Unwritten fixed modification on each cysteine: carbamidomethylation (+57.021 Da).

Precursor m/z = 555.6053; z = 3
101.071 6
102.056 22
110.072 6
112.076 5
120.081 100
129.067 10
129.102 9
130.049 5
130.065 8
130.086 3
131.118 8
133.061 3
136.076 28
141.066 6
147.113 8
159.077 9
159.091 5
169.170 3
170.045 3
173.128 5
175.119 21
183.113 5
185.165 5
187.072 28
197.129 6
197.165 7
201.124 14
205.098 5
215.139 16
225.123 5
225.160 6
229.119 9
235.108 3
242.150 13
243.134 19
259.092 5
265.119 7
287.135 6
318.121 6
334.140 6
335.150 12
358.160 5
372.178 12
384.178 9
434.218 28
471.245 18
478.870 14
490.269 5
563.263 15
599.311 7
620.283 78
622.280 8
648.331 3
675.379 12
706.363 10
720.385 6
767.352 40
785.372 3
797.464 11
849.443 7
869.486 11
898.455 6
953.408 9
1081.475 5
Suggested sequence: IEEVIGAGEFGEVCR
Match confidence: near certain, 99%
Alternatives: none close
Calculated monoisotopic mass: 1663.7876 Da; Mass error: +3.9 ppm; Bonds covered: 11 of 14; Neutral mass: 1663.794 Da; Order not fixed by the main ion series: I1-E2, G6-A7, G8-E9
Assignments:
101.071  internal GA-CO
102.056  imm(E)
120.081  imm(F)
129.067  internal GA
159.077  internal GE-CO
175.119  y1+
187.072  internal GE
201.124  internal EV-CO
205.098  internal FG
215.139  a2+
225.123  b2-H2O+
229.119  internal EV
242.150  internal IGA
243.134  b2+
259.092  internal EE
318.121  y2-NH3+
334.140  internal GEF
335.150  y2+
358.160  internal EEV
372.178  b3+
384.178  y6++
434.218  y3+
471.245  b4+
563.263  y4+
620.283  y5+
767.352  y6+
898.455  b9+
953.408  y8+
1081.475  y10+

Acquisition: Organism(s): Homo sapiens. Sample conditions: material: colorectal tissue, microdissected cells (FFPE); clinical group: adenoma. The protease here was trypsin. For these spectra the fragmentation method was HCD.